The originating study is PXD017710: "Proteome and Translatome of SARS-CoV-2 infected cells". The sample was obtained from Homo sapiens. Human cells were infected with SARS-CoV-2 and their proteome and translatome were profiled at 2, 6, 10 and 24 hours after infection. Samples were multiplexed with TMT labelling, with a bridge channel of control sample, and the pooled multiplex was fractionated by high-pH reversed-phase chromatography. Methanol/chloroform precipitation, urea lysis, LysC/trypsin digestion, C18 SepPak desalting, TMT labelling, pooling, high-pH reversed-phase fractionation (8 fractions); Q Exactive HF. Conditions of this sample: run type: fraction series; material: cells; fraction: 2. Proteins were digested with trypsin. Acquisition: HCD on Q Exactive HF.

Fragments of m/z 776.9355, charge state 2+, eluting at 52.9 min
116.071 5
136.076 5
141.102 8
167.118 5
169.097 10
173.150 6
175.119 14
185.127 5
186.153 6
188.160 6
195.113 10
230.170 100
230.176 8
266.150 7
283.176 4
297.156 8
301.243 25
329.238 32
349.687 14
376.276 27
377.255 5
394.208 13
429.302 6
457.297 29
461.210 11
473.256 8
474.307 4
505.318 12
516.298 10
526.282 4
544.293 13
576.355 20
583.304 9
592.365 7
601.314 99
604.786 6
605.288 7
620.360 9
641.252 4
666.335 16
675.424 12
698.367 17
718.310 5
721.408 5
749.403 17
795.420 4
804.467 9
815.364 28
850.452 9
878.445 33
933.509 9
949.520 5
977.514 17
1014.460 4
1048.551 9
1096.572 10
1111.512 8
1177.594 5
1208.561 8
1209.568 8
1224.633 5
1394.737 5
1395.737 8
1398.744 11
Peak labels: y1+ = 376.276, y2+ = 505.318, y3+ = 576.355, y4+ = 675.424, y5+ = 804.467, y6+ = 933.509, y7+ = 1096.572, y8+ = 1224.633, b1+ = 329.238, b2+ = 457.297, b3+ = 620.360, b4+ = 749.403, b5+ = 878.445, b6+ = 977.514, b7+ = 1048.551, b8+ = 1177.594, a1+ = 301.243, a2+ = 429.302, a3+ = 592.365, a4+ = 721.408, a5+ = 850.452, a6+ = 949.520, imm. Y = 136.076, intact tag = 230.170
Top hit: [TMT6plex]-VQYEEVAEK[TMT6plex] (prob. 0.99)
PTMs: a TMT 6/10/11-plex tag on the N-terminus and a TMT 6/10/11-plex tag on K9
Formula: C64[13C]8H115N13[15N]2O22
Calculated mass: 1551.8550 Da
Precursor mass error: +0.9 ppm
Explained intensity: 49%
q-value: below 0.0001
From protein: Vacuolar protein sorting-associated protein 52 homolog (VPS52, Q8N1B4)
Neutral mass: 1551.856 Da